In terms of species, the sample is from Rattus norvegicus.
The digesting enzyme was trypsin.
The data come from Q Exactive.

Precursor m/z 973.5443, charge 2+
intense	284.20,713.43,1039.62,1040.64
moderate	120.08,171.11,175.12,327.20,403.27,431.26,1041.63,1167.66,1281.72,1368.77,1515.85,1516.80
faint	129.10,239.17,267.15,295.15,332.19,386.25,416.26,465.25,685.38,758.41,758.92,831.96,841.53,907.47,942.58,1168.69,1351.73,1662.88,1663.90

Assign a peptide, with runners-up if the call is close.
VAIFFSNQPTKPSLQLR (almost certain)

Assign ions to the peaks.
1039.62 y9, 713.43 y6, 284.20 b3, 1368.77 y12, 171.11 b2, 1515.85 y13, 175.12 y1, 1281.72 y11, 1167.66 y10, 120.08 Imm-F, 431.26 b4, 327.20 internal PTK, 403.27 a4, 831.96 y14++, 907.47 b8, 1351.73 y12-NH3, 841.53 y7, 758.41 y13++, 295.15 internal FF, 942.58 y8, 416.26 y3, 267.15 internal FF-CO, 1662.88 y14

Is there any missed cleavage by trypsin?
There are none.